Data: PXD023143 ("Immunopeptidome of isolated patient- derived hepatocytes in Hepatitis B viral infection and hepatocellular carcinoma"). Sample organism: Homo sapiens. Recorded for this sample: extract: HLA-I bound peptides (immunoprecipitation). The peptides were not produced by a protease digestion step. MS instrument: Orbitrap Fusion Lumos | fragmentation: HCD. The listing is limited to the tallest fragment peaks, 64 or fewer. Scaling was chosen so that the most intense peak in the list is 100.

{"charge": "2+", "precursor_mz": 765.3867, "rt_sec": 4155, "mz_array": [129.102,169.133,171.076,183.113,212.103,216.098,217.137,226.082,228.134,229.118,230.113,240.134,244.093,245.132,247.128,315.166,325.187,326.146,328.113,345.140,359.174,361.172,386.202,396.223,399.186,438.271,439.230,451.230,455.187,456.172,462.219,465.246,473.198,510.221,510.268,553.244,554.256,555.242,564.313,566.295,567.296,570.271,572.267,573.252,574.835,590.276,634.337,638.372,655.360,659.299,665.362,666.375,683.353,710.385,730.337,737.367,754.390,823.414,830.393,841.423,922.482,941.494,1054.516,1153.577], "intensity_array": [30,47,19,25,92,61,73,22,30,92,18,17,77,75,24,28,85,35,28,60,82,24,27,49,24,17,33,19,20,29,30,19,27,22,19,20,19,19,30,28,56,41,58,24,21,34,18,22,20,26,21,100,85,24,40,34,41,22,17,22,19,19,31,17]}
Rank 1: LMNPNIASVQTNEV (0.99)
Modifications: none
Chemical formula: C64H108N18O23S
Explained intensity: 52%
Bond coverage: 10 of 13
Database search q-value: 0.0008
Protein's organism: Homo sapiens
Order not fixed by the main ion series: L1-M2, P4-N5, E13-V14
Assigned peaks: 217.14 = a2 | 229.12 = y2-H2O | 245.13 = b2 | 247.13 = y2 | 315.17 = SVQ internal | 325.19 = PNI internal | 326.15 = NPN internal | 345.14 = TNE internal | 359.17 = b3 | 361.17 = y3 | 386.20 = NIAS internal | 396.22 = PNIA internal | 439.23 = NPNI internal | 462.22 = y4 | 473.20 = QTNE internal | 553.24 = b5-NH3 | 570.27 = b5 | 572.27 = y5-H2O | 573.25 = y5-NH3 | 590.28 = y5 | 655.36 = a6 | 683.35 = b6 | 737.37 = b7-NH3 | 754.39 = b7 | 823.41 = b8-H2O | 830.39 = y8-NH3 | 841.42 = b8 | 922.48 = b9-H2O | 1153.58 = y11-H2O